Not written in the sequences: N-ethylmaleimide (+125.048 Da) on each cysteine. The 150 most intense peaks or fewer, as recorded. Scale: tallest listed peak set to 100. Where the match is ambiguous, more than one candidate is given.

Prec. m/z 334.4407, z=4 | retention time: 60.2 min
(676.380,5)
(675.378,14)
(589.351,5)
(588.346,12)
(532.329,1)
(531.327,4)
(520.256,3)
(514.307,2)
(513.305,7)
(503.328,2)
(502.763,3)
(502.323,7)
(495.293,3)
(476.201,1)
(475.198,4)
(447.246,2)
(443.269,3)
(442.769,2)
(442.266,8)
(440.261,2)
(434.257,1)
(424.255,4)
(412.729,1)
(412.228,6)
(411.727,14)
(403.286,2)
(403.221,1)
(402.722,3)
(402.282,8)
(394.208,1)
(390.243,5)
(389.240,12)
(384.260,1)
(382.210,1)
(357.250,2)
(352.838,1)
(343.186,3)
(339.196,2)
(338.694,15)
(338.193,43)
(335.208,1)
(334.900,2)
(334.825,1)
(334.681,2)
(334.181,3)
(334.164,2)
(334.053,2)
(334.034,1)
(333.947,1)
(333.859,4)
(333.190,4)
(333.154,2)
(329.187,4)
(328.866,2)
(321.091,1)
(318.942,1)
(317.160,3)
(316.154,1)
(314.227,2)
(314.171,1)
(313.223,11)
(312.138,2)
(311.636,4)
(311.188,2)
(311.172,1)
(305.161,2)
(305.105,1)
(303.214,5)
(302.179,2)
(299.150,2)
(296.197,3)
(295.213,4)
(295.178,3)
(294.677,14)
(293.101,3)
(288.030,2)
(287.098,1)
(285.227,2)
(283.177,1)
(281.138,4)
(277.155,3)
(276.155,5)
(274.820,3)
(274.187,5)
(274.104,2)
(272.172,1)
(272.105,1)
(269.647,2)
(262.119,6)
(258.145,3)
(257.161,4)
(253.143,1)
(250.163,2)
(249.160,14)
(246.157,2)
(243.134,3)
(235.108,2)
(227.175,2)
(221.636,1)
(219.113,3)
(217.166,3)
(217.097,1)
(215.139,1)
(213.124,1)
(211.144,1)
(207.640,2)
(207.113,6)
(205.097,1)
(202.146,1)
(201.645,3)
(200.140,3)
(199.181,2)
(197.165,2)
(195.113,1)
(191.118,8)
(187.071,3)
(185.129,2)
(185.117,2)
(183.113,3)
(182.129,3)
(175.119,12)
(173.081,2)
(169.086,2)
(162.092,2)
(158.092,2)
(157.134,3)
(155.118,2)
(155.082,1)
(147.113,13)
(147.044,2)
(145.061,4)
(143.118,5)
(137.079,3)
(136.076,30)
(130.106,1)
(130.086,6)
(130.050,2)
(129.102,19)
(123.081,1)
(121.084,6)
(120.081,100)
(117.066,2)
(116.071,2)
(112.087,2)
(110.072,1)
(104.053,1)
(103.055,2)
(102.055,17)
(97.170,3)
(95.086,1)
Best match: KAIEAFSGEVKR
Match confidence: 99%
Theoretical neutral mass: 1333.7354 Da | Error: -1.3 ppm | Explained intensity: 60% | Neutral mass: 1333.734 Da | Stretches of unproven order: K1-A2
Assignments:
102.055,immonium E
112.087,immonium R-NH3
117.066,internal-SG-CO
120.081,immonium F
121.084,immonium F iso1
145.061,internal-SG
157.134,internal-AI-CO
158.092,y1-NH3
175.119,y1
182.129,b2-H2O
183.113,b2-NH3
185.129,internal-AI
187.071,internal-GE
191.118,internal-AF-CO
200.140,b2
201.645,y3(2+)
202.146,y3(2+) iso1
207.113,internal-FS-CO
213.124,b4-NH3(2+)
215.139,internal-IE-CO
217.097,internal-FS-H2O
219.113,internal-AF
221.636,b4(2+)
235.108,internal-FS
243.134,internal-IE
257.161,y4-H2O(2+)
274.104,internal-SGE
274.820,y7(3+)
285.227,a3
294.677,y5(2+)
295.178,y5(2+) iso1
295.213,b3-H2O
296.197,b3-NH3
303.214,y2
313.223,b3
314.171,internal-AIE
314.227,b3 iso1
329.187,y6-H2O(2+)
338.193,y6(2+)
338.694,y6(2+) iso1
339.196,y6(2+) iso2
402.282,y3
403.286,y3 iso1
411.727,y7(2+)
412.228,y7(2+) iso1
412.729,y7(2+) iso2
424.255,b4-H2O
442.266,b4
443.269,b4 iso1
447.246,y8(2+)
495.293,b5-H2O
502.763,y9-H2O(2+)
513.305,b5
514.307,b5 iso1
531.327,y4
532.329,y4 iso1
588.346,y5
589.351,y5 iso1
675.378,y6
676.380,y6 iso1

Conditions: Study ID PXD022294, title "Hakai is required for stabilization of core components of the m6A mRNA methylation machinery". The sample derives from Drosophila melanogaster. The peptides result from digestion with trypsin. The peptide ions were fragmented by HCD; the mass spectrometer was Q Exactive Plus.